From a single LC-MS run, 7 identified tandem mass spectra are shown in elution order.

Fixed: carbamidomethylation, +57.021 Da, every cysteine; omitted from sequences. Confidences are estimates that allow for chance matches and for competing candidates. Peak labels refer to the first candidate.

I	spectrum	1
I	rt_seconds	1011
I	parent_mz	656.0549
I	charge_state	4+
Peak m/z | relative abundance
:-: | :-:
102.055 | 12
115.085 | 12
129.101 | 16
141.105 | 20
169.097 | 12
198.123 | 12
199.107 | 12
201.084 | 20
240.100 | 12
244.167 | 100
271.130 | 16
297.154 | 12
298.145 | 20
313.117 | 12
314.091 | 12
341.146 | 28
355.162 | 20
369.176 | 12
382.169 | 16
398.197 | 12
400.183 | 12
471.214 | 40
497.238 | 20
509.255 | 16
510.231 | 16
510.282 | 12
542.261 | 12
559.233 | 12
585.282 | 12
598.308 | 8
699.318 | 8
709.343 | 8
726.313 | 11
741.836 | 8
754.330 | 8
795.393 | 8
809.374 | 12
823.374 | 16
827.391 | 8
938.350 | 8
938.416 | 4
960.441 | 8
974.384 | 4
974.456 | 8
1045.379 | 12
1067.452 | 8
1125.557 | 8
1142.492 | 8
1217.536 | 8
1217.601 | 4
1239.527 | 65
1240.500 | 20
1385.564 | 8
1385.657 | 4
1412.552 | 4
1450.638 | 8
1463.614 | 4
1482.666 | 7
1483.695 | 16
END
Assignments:
ion	m/z
imm. E	102.055
a2	115.085
y1-H2O	129.101
y2	244.167
internal PAGD	341.146
internal PAEG	355.162
internal APAE	369.176
b5-H2O	382.169
y4-H2O	398.197
b5	400.183
b6	471.214
b7	542.261
y15++	741.836
b23++	974.456
y11-H2O	1142.492
y12	1217.536
y15	1482.666
Candidates, best first:
1. AAEAGAAAPAEGTAPPAGDDAGKEEGDPK: 0.90
Modified residues: none
Molecular formula: C108H169N31O45
Error: +0.6 ppm
Explained intensity: 39%
Backbone bonds with an ion: 7 of 28
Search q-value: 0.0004

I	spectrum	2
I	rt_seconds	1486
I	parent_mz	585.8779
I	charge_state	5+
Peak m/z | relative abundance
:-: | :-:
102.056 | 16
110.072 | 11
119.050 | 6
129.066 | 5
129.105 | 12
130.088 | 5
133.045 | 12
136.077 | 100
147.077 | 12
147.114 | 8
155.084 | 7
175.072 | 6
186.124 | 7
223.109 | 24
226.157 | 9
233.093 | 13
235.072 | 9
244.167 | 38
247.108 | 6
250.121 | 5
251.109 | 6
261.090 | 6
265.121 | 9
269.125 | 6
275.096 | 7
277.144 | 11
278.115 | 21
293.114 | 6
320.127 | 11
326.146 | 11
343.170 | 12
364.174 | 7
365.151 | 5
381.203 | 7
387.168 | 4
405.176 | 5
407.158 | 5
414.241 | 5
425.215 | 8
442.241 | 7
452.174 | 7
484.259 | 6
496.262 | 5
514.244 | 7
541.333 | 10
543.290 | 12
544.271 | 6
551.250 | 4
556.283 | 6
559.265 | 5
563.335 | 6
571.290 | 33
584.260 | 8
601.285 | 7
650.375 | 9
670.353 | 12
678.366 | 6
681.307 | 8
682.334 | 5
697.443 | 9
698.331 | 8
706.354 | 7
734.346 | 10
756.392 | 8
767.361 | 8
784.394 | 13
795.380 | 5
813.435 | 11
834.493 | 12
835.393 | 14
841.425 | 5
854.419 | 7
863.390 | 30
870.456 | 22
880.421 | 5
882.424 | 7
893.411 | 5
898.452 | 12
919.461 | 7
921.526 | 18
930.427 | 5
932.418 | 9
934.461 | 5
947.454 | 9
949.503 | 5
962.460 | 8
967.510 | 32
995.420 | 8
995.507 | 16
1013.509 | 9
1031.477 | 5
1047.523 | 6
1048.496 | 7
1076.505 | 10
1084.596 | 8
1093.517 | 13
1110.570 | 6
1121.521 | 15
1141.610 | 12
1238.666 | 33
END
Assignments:
ion	m/z
imm. E	102.056
imm. H	110.072
y1-NH3	130.088
imm. Y	136.077
a2	147.077
y1	147.114
b2	175.072
y2-H2O	226.157
y2	244.167
internal NPG	269.125
b3-H2O	320.127
internal GER	343.170
y10+++	381.203
internal PGYS	405.176
internal VGER	442.241
b4	452.174
y5	541.333
b5	551.250
y6	697.443
y7	834.493
b8	893.411
y8	921.526
y9	1084.596
b10	1121.521
y10	1141.610
y11	1238.666
Candidates, best first:
1. SSYNVGERVEYECNPGYSHRPSLPK: 0.99
Modified residues: only the fixed ones
Molecular formula: C126H189N37O42S
Error: +0.7 ppm
Explained intensity: 36%
Backbone bonds with an ion: 14 of 24
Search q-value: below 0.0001

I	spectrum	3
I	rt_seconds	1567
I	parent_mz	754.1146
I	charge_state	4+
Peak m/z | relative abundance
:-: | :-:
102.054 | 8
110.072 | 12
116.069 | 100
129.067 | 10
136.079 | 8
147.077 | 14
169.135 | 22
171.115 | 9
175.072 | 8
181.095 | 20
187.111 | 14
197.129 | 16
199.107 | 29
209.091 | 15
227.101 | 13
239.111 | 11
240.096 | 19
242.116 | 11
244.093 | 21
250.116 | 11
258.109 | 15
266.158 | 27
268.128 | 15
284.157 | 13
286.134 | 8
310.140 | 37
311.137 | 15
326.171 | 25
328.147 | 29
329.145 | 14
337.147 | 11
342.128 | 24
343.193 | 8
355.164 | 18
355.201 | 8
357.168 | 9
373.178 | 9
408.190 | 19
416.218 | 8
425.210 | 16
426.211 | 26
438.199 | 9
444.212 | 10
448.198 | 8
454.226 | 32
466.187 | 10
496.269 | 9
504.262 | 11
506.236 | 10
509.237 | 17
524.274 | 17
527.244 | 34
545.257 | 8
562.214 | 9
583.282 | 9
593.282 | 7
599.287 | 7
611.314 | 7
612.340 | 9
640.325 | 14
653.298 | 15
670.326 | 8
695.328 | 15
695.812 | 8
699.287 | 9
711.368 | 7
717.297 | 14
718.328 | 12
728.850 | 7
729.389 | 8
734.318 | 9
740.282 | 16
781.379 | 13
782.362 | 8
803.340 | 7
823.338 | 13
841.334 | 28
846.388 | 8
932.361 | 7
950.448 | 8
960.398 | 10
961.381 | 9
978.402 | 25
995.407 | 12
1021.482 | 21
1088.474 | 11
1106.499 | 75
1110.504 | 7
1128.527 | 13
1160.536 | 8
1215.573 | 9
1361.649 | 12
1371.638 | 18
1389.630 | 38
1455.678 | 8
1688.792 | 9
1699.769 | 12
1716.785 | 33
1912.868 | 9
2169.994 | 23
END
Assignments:
ion	m/z
imm. E	102.054
imm. H	110.072
y1	116.069
a2	147.077
b2	175.072
b3-H2O	244.093
internal EPV	326.171
internal PED	342.128
internal EQP	355.164
internal PTSSA	444.212
internal PTEPV	524.274
internal PTSSAT	545.257
b13++	695.328
internal PEDHTH	717.297
y8-H2O	729.389
b7	740.282
b8-H2O	823.338
b8	841.334
b9-H2O	960.398
b9	978.402
b19++	1021.482
b10-H2O	1088.474
b10	1106.499
a13	1361.649
b13-H2O	1371.638
b13	1389.630
a16	1688.792
b16-NH3	1699.769
b16	1716.785
b18	1912.868
b20	2169.994
Candidates, best first:
1. SSSPEDHTHKPSVPTEPVEQPTSSATLAP: 0.90
Modified residues: none
Molecular formula: C128H201N35O49
Error: -0.6 ppm
Explained intensity: 42%
Backbone bonds with an ion: 11 of 28
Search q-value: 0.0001

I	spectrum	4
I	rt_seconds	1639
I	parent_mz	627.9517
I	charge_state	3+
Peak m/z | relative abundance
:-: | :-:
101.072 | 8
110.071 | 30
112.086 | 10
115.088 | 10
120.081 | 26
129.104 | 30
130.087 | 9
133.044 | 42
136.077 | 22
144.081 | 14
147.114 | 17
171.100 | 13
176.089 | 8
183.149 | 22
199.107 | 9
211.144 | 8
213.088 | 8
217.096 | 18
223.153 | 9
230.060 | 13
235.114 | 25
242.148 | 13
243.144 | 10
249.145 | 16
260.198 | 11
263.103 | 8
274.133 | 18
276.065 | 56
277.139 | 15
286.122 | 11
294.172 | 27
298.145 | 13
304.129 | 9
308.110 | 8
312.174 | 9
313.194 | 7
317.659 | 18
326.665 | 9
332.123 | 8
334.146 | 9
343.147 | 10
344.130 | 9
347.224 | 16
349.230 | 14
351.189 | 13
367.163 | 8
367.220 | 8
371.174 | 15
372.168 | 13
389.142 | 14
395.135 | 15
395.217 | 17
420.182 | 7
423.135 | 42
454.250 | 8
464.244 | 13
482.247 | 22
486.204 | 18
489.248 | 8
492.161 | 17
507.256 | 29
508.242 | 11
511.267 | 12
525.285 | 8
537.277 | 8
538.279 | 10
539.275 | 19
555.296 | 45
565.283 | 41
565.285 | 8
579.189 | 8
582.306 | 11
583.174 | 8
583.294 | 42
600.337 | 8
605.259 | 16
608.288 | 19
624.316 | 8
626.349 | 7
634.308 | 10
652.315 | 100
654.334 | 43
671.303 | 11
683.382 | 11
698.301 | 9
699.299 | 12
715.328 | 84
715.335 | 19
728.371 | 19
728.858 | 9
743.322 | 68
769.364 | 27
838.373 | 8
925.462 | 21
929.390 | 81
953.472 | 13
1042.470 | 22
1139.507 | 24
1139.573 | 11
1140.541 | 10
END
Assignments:
ion	m/z
imm. H	110.071
imm. R-NH3	112.086
imm. F	120.081
y1-H2O	129.104
y1-NH3	130.087
imm. C(cam)	133.044
y1	147.114
y2	260.198
b2-NH3	277.139
b2	294.172
y3	347.224
a3	367.220
internal CPL	371.174
b6++	372.168
b3	395.217
internal CDF	423.135
a4	454.250
b4-H2O	464.244
b4	482.247
internal PLCD	486.204
y4-H2O	489.248
y4	507.256
b5-H2O	565.283
b5	583.294
y5	654.334
a6	715.335
b6	743.322
y6	769.364
y7	929.390
b8	953.472
y8	1042.470
y9	1139.507
Candidates, best first:
1. RHTSTCPLCDFCSLK: 0.99
Modified residues: only the fixed ones
Molecular formula: C77H124N24O25S3
Error: +0.1 ppm
Explained intensity: 44%
Backbone bonds with an ion: 13 of 14
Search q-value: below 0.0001

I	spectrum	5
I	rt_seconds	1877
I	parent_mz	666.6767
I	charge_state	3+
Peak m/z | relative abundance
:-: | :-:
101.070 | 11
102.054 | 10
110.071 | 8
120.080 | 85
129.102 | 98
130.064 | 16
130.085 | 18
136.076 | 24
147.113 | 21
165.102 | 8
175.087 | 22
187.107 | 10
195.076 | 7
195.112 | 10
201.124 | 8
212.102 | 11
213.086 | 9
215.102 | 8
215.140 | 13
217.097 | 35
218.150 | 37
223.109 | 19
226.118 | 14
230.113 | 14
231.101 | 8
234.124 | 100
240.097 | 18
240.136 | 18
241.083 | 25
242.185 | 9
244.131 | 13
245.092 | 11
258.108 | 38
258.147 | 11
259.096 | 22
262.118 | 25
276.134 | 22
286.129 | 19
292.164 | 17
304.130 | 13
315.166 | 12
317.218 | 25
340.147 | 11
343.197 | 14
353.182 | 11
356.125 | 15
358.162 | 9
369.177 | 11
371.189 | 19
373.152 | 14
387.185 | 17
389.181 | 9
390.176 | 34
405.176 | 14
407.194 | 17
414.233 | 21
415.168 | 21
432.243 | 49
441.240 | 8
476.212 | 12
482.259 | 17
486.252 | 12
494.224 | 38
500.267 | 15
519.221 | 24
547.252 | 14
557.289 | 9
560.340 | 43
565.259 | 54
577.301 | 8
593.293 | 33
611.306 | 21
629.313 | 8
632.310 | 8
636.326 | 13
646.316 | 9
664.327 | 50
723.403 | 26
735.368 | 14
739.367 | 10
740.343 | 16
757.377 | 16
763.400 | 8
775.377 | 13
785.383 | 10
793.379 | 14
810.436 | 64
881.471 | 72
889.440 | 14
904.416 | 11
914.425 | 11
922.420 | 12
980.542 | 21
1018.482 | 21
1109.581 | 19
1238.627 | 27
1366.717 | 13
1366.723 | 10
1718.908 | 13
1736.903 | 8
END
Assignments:
ion	m/z
imm. Q	101.070
imm. E	102.054
imm. F	120.080
y1-H2O	129.102
y1-NH3	130.085
imm. Y	136.076
y1	147.113
internal DV-CO	187.107
y2-NH3	201.124
internal DV	215.102
y2	218.150
internal QE-CO	230.113
a2	234.124
internal QE-H2O	240.097
internal IK	242.185
internal KD	244.131
b2-NH3	245.092
internal QE	258.108
b2	262.118
internal FQ	276.134
internal YK	292.164
y3	317.218
internal EEV-H2O	340.147
internal KDV	343.197
internal QEI-H2O	353.182
internal EEV	358.162
internal KEE-H2O	369.177
internal QEI	371.189
b3-NH3	373.152
internal KEE	387.185
b3	390.176
internal FQE	405.176
internal YKD	407.194
y4-H2O	414.233
y4	432.243
y8++	441.240
y9-NH3++	482.259
internal KEEV	486.252
internal SYKD	494.224
internal EIKE	500.267
b4	519.221
y5	560.340
y11-NH3++	611.306
b11-H2O++	629.313
b5	632.310
y6	723.403
b13-NH3++	775.377
y7	810.436
y8	881.471
b7	889.440
y9	980.542
b8	1018.482
y10	1109.581
y11	1238.627
y12	1366.723
y15-H2O	1718.908
y15	1736.903
Candidates, best first:
1. NFQEIKEEVASYKDVAK: 0.99
Modified residues: none
Molecular formula: C89H140N22O30
Error: -1.2 ppm
Explained intensity: 67%
Backbone bonds with an ion: 15 of 16
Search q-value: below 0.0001

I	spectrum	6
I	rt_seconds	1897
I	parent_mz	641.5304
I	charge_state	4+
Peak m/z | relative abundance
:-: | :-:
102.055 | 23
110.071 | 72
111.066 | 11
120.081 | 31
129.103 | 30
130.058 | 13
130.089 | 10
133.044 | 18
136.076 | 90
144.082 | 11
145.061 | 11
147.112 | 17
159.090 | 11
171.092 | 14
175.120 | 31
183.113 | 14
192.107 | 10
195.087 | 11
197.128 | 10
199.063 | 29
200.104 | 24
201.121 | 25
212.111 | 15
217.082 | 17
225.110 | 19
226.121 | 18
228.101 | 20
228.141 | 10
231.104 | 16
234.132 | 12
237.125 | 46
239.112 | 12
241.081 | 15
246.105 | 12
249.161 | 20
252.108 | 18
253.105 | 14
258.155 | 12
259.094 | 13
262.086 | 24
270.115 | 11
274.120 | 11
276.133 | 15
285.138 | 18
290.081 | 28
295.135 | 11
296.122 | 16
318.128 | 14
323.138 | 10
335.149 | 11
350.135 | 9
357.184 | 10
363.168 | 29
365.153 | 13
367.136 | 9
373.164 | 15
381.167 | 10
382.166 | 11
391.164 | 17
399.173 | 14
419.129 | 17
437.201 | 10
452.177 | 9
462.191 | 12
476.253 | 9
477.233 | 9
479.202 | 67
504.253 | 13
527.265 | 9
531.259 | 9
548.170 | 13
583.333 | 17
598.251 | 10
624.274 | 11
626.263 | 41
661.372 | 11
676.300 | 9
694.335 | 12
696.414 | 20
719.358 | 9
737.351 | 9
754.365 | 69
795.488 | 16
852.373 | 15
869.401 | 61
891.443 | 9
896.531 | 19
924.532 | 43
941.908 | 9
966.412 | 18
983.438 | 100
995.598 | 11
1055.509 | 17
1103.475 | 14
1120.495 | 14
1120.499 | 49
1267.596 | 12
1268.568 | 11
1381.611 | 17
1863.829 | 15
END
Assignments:
ion	m/z
imm. E	102.055
imm. H	110.071
imm. F	120.081
imm. C(cam)	133.044
imm. Y	136.076
b2	145.061
y1	175.120
b3-H2O	228.101
y4-H2O++	231.104
b3	246.105
y2-NH3	318.128
y2	335.149
internal HND	367.136
b4-H2O	391.164
y4	479.202
b5-H2O	504.253
internal CEEE	548.170
y5	626.263
y6-NH3	737.351
y6	754.365
y7-NH3	852.373
y7	869.401
y8-NH3	966.412
y8	983.438
y9-NH3	1103.475
y9	1120.495
y11	1381.611
y15-H2O	1863.829
Candidates, best first:
1. SGTYLCEEELNFHNDKFGSCR: 0.99
Modified residues: only the fixed ones
Molecular formula: C108H159N31O38S2
Error: +0.8 ppm
Explained intensity: 43%
Backbone bonds with an ion: 11 of 20
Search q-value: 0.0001

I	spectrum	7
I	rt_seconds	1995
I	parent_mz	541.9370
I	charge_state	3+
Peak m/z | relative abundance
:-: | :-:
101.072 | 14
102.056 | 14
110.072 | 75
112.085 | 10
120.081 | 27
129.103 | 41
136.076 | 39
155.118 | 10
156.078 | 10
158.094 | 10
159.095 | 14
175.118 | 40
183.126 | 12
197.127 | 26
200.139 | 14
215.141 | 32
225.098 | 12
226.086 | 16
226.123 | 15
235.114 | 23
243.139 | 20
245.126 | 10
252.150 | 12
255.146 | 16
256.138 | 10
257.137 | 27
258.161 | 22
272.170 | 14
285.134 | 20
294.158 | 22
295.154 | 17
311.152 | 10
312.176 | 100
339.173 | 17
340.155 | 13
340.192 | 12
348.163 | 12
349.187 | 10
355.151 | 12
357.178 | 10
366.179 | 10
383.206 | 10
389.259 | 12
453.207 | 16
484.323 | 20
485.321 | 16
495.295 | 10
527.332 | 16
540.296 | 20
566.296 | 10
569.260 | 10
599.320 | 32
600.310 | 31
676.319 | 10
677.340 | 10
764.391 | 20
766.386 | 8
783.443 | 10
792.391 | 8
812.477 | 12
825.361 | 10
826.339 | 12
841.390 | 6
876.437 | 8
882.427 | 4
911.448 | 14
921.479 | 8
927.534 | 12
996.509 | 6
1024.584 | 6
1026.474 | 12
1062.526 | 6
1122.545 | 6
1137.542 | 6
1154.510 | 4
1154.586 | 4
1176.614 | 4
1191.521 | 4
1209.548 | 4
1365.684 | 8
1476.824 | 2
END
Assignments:
ion	m/z
imm. Q	101.072
a1	102.056
imm. H	110.072
imm. F	120.081
y1-NH3	158.094
y1	175.118
a2	215.141
b2	243.139
y2-NH3	295.154
y2	312.176
y5++	339.173
b3-NH3	340.155
b3	357.178
internal HLD	366.179
internal SHLD	453.207
y4	540.296
y9-NH3++	569.260
y5	677.340
y6	764.391
y7	911.448
y8	1026.474
Candidates, best first:
1. ELNIQDFSHLDHR: 0.99
Modified residues: none
Molecular formula: C70H106N22O23
Error: +5.6 ppm
Explained intensity: 39%
Backbone bonds with an ion: 9 of 12
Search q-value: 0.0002

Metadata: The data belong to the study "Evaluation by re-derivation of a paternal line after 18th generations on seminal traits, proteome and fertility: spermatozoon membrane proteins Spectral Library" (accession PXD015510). The sample was obtained from Oryctolagus cuniculus cuniculus. The study asks whether 18 generations of selection for daily growth in a paternal rabbit line changed seminal traits, seminal plasma and sperm proteome, and fertility, comparing two groups re-derived from vitrified embryos. This dataset is the spectral library for spermatozoon membrane proteins, built from a pool of all membrane samples. Recorded for this sample: strain: paternal line R; material: spermatozoa. The peptides result from digestion with trypsin. MS used: TripleTOF 5600.